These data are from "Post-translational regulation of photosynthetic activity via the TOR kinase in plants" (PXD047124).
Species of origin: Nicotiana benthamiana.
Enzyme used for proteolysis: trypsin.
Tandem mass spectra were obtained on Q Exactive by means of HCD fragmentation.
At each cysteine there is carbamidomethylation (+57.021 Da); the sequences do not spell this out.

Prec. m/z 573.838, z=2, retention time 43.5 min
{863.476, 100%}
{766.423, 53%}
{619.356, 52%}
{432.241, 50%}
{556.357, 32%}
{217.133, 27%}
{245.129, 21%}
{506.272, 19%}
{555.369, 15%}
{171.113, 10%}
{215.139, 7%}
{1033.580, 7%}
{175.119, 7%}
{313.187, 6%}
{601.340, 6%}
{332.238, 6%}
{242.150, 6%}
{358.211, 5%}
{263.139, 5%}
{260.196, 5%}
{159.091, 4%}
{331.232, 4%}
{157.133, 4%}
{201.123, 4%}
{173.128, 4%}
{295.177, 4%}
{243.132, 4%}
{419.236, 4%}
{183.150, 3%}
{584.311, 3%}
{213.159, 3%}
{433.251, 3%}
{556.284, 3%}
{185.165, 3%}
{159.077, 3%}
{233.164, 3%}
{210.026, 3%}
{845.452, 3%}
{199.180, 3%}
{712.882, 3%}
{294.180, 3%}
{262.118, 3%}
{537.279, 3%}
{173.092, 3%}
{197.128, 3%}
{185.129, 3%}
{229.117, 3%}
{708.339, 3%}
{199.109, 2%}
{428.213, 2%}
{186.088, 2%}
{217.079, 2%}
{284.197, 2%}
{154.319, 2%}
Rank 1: IGIPFISRPF
Probability correct: 99%
PTMs: none
Calculated mass: 1145.6597 Da
Matched intensity: 63%
Backbone bonds with an ion: 8 of 9
Precursor neutral mass: 1145.661 Da
Peptide ends: one end was not made by the enzyme
Fragment annotation:
- y7, 863.48
- y6, 766.42
- y5, 619.36
- y7++, 432.24
- y2-H2O, 245.13
- y4, 506.27
- b2, 171.11
- y9, 1033.58
- y5-H2O, 601.34
- int(IPF), 358.21
- y2, 263.14
- int(IS), 201.12
- int(IS-CO), 173.13
- y3, 419.24
- b3, 284.20